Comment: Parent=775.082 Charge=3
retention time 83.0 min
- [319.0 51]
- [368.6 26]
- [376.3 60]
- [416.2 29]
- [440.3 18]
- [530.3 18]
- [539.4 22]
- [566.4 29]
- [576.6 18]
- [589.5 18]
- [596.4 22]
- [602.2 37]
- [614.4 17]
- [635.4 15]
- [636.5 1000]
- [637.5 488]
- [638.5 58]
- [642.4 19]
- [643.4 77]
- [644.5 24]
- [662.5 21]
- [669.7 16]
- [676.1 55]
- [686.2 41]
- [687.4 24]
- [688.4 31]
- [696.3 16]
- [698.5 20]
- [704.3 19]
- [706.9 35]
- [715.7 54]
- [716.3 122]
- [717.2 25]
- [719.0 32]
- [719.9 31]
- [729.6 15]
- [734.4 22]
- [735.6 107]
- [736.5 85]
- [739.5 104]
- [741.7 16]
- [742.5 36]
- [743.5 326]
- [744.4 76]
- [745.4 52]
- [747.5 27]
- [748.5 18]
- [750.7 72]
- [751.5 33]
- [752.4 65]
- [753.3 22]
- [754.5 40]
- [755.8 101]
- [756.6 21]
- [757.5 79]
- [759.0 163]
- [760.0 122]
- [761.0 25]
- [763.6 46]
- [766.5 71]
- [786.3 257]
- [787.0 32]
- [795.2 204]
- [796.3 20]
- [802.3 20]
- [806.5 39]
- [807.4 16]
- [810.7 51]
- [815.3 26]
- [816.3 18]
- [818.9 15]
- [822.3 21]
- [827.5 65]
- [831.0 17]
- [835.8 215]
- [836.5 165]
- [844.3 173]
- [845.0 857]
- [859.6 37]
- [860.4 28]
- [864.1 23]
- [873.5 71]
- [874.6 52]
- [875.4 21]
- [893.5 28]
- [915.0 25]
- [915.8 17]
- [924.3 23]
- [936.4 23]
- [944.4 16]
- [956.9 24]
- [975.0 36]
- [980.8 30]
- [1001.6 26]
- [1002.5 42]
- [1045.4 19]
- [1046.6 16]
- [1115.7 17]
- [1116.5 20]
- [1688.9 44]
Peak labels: 376.3 (y1); 539.4 (y2); 636.5 (y3); 735.6 (y4); 806.5 (y5); 893.5 (y6); 643.4 (b4); 873.5 (b6); 1001.6 (b7); 1115.7 (b8); 716.3 (b11++); 795.2 (b13++); 844.3 (b14++); 706.9 (b11-H2O++); 835.8 (b14-H2O++ or b14-NH3++); 637.5 (y3 iso1); 644.5 (b4 iso1); 807.4 (y5 iso1)
First choice: (+229.16)-SVNLTEQNSNNSAVPYK(+229.16) (0.99)
Modifications: a TMT 6/10/11-plex tag on the N-terminus and a TMT 6/10/11-plex tag on K17
Formula: C94[13C]8H165N25[15N]2O34
Theoretical neutral mass: 2322.2221 Da
Matched intensity: 38%
Protein's organism: Homo sapiens
Observed mass: 2322.224 Da
Order not shown by the fragments: S1-L4, T5-E6, S9-N11

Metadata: The sample originates from Homo sapiens. Protease used: trypsin. Instrument: Orbitrap Fusion Lumos; fragmentation: CID. Expect fragment mass errors of up to 0.5 m/z.